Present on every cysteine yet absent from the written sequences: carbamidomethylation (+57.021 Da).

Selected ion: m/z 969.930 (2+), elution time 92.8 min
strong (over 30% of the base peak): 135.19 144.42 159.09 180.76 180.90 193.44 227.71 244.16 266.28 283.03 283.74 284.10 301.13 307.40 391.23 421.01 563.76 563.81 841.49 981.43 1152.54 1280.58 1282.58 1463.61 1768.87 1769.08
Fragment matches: y2 at 244.16, y3 at 391.23, y8 at 981.43, y11 at 1280.58, b2 at 301.13, b2-17 at 284.10, imm(W) at 159.09
Possible sequences: {"WNSAAEEGLSDCEVFPK": "90%"}
Chemical formula: C84H123N21O30S
Share of listed intensity explained: 38%
Backbone bonds with an ion: 5 of 16
Taxon: Sparus aurata
Observed mass: 1937.845 Da
Order taken from the database: W1-N2, S3-E6, E7-L9, S10-V14, P16-K17

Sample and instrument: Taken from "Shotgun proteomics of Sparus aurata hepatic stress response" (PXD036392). Sampled organism(s): Sparus aurata. Sample details: material: liver; trial: net handling; time: 45 days. The proteins had been digested by trypsin. Acquired on Q Exactive.